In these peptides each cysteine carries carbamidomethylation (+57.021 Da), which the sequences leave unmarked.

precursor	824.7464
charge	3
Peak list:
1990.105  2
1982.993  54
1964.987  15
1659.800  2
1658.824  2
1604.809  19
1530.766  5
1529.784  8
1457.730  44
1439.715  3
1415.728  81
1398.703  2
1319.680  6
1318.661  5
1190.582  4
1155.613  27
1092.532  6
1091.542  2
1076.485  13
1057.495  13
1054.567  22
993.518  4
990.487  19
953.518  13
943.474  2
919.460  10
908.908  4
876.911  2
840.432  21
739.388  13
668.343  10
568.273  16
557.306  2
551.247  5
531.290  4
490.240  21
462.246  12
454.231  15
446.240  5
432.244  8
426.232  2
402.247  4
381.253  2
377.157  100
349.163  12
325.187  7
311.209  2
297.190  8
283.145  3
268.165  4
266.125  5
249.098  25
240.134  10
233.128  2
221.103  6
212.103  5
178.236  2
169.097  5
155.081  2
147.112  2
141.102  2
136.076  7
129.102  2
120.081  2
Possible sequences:
1) [Gln->pyro-Glu]-QHQIPGGLENPYTTLTAHELNR - 99%
PTMs: cyclisation to pyroglutamate on the N-terminus; Theoretical neutral mass: 2471.2193 Da; Precursor error: -0.8 ppm; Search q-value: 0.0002; Order not fixed by the main ion series: Q1-H2, P5-L8, N21-R22
Assigned peaks:
| m/z | ion |
|---|---|
| 136.076 | imm(Y) |
| 155.081 | internal PG |
| 212.103 | internal NP |
| 221.103 | a2 |
| 249.098 | b2 |
| 266.125 | internal HQ |
| 268.165 | internal IPG |
| 325.187 | internal IPGG |
| 349.163 | a3 |
| 377.157 | b3 |
| 402.247 | y3 |
| 454.231 | internal LENP |
| 462.246 | a4 |
| 490.240 | b4 |
| 531.290 | y4 |
| 568.273 | internal PGGLEN |
| 668.343 | y5 |
| 739.388 | y6 |
| 840.432 | y7 |
| 943.474 | b9 |
| 953.518 | y8 |
| 1054.567 | y9 |
| 1057.495 | b10 |
| 1092.532 | b20++ |
| 1155.613 | y10 |
| 1318.661 | y11 |
| 1398.703 | y12-NH3 |
| 1415.728 | y12 |
| 1529.784 | y13 |
| 1658.824 | y14 |
| 1964.987 | y18-H2O |
| 1982.993 | y18 |

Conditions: The study's record names Spodoptera frugiperda and Trichoplusia ni. Sample conditions: strain: High Five; material: cells; extract: tryptic peptides, high pH reversed-phase prefractionated; method: MaxQuant Andromeda peak list, HCD FTMS. enzyme=trypsin. Fragment m/z values are singly charged equivalents where a charge could be assigned, and as recorded otherwise.